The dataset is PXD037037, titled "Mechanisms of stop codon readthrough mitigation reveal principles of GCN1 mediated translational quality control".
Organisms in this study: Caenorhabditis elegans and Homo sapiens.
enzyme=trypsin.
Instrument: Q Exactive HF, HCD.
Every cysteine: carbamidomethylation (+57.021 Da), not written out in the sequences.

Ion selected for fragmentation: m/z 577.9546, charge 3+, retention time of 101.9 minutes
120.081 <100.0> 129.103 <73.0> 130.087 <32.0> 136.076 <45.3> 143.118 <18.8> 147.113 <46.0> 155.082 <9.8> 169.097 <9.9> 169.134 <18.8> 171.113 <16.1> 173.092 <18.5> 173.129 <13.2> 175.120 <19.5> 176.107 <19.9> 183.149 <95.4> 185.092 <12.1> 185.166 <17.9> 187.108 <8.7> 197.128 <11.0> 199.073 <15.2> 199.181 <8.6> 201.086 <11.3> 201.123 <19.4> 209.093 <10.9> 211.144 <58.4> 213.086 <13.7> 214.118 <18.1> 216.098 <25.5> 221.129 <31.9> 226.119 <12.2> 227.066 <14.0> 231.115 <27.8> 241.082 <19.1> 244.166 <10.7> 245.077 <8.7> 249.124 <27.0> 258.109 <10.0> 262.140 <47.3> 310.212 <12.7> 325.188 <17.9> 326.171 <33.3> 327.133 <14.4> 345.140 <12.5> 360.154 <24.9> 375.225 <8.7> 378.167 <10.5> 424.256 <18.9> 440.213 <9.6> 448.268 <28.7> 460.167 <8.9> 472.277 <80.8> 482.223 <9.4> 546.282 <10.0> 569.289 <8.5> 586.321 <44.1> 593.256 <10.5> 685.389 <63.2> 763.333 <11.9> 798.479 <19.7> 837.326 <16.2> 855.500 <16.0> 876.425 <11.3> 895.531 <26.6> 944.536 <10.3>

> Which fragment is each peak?
147.113 -> y1, 262.140 -> y2, 375.225 -> y3, 472.277 -> y4, 586.321 -> y5, 685.389 -> y6, 798.479 -> y7, 895.531 -> y8, 448.268 -> y8^2, 249.124 -> b2, 378.167 -> b3, 593.256 -> b5, 837.326 -> b7, 129.103 -> y1-18, 130.087 -> y1-17, 569.289 -> y5-17, 231.115 -> b2-18, 360.154 -> b3-18, 221.129 -> a2, 183.149 -> internal-PL-28, 185.092 -> internal-DP-28, 211.144 -> internal-PL, 213.086 -> internal-DP, 214.118 -> internal-VN, 216.098 -> internal-SQ, 227.066 -> internal-ED-18, 245.077 -> internal-ED, 258.109 -> internal-QE, 310.212 -> internal-PLV, 325.188 -> internal-NPI, 326.171 -> internal-DPL, 327.133 -> internal-ESQ-18, 345.140 -> internal-ESQ, 424.256 -> internal-PLVN, 440.213 -> internal-NPID, 460.167 -> internal-SQED, 120.081 -> imm(F)

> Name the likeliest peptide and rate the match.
{"FTESQEDPLVNPIDK": "confident"}

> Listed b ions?
b2, b3, b5 and b7.

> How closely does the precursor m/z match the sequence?
The calculated m/z is 577.9527, so the error is +3.3 ppm.